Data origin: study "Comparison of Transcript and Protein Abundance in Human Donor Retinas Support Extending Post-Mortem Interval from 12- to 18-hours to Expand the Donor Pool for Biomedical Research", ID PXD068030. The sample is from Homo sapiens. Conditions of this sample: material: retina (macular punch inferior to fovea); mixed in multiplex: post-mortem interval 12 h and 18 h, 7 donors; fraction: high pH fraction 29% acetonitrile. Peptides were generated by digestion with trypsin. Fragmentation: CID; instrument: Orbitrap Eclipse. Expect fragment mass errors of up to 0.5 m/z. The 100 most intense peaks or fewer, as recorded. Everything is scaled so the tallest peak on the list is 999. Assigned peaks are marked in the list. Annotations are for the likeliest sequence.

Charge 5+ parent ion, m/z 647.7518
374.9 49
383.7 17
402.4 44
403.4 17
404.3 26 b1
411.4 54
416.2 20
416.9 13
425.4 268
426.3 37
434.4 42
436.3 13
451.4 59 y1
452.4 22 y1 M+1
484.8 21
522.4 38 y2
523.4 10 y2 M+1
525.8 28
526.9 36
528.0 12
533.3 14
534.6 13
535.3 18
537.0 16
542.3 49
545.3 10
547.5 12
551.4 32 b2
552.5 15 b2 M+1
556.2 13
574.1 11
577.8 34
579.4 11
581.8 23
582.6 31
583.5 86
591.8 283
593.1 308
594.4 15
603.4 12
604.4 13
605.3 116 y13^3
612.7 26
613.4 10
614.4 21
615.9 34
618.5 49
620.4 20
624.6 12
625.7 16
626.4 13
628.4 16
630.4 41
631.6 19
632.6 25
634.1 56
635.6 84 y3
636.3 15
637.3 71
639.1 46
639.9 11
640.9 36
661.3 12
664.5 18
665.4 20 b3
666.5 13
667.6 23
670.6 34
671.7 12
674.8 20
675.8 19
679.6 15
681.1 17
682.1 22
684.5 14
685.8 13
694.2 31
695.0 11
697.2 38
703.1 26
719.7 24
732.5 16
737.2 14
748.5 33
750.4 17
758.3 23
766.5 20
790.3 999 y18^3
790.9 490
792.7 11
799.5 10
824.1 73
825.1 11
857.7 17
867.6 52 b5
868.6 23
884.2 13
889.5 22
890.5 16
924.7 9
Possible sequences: {"(tmtpro)-VFNTTPDDLDLHVIYDVSHNIAK(tmtpro)": 0.98}
Modified residues: a TMTpro tag on the N-terminus and a TMTpro tag on K23 | Mass error: +0.3 ppm | Matched intensity: 30% | Bond coverage: 8 of 22 | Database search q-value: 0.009 | Protein match: RNA-splicing ligase RtcB homolog (RTCB, Q9Y3I0) | Observed mass: 3233.723 Da | Order not fixed by the main ion series: P6-D10, L11-N20